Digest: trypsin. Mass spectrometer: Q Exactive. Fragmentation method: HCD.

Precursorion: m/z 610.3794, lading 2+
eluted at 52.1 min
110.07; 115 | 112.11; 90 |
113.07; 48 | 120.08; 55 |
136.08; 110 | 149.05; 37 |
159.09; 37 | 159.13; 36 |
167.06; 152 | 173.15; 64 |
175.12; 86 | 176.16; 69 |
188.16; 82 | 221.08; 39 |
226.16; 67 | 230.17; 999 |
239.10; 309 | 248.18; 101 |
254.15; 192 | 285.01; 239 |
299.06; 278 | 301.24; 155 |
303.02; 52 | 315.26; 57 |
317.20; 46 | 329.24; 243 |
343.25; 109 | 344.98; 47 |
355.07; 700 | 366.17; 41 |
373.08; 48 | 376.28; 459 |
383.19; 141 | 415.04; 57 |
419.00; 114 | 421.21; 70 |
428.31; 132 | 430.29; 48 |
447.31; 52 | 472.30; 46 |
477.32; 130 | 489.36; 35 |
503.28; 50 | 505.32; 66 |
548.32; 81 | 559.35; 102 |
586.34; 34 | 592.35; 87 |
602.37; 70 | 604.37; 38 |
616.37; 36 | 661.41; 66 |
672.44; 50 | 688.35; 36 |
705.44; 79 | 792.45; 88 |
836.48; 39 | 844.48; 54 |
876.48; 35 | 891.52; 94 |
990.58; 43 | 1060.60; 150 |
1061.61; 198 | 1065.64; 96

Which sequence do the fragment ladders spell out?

The precursor, m/z 610.3794 with charge state 2+, has neutral mass 1218.744 Da.

For the y series, read from the C-terminus and start from water plus a proton (19.018):
y1 376.28: +357.26 = K(+229.16)
y3 548.32: +172.04 = possibly D + G
y4 661.41: +113.09 = L/I
y5 792.45: +131.04 = M
y6 891.52: +99.07 = V
The gap from the last y ion to the whole peptide (MH+) is 328.23, which corresponds to V with the terminal +229.16

We read the b series from the N-terminus, starting from a proton (1.007):
b1 329.24: +328.23 = V with the terminal +229.16
b2 428.31: +99.07 = V
b3 559.35: +131.04 = M
b4 672.44: +113.09 = L/I
b6 844.48: +172.04 = possibly D + G
Spacing between the final b ion and MH+ minus water: 357.26 = K(+229.16)

Result: [+229.1629]-VVML[gap 172.04]K[+229.1629], incomplete where a mass is shown. Any L could be I.

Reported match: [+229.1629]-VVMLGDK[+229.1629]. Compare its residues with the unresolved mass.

Gap 172.04 -> GD (172.048)
Its calculated mass is 1218.741 Da, and the precursor gives 1218.744.

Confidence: 98%
Annotated peaks: [(376.28, "y1"), (548.32, "y3"), (661.41, "y4"), (792.45, "y5"), (891.52, "y6"), (329.24, "b1"), (428.31, "b2"), (559.35, "b3"), (672.44, "b4"), (844.48, "b6"), (301.24, "a1"), (230.17, "tag ion")]